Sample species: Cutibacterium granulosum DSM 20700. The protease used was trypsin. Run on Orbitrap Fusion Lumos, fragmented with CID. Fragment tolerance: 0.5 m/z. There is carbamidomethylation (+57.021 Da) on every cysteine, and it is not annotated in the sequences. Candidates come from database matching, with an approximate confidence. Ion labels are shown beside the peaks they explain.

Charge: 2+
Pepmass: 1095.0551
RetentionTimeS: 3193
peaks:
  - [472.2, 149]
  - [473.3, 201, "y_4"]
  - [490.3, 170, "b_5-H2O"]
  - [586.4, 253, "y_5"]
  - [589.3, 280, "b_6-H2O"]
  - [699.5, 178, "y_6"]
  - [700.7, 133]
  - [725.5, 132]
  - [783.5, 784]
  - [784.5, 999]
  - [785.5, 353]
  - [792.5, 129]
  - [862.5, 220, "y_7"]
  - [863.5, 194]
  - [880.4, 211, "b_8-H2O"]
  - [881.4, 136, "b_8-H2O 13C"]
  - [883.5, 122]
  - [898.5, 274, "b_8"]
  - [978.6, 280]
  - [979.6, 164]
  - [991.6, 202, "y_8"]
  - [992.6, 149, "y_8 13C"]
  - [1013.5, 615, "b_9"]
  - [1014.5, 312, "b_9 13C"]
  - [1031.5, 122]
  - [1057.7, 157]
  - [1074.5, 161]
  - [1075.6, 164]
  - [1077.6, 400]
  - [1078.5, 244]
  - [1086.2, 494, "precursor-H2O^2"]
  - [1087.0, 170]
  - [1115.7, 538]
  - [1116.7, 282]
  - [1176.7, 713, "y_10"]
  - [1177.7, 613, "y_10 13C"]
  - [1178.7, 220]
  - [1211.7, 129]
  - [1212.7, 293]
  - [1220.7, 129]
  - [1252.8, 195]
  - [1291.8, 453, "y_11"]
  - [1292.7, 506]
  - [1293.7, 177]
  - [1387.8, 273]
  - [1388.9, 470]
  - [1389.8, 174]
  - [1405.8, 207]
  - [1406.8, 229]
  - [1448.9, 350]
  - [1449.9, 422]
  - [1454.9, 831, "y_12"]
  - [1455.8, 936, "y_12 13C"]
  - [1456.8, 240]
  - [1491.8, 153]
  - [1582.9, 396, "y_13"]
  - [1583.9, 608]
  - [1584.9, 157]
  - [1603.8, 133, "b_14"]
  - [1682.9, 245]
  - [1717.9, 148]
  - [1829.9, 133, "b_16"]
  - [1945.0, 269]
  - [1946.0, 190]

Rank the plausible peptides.
YGGTEVKYDGQEYLLLNAR
Reliability: fairly high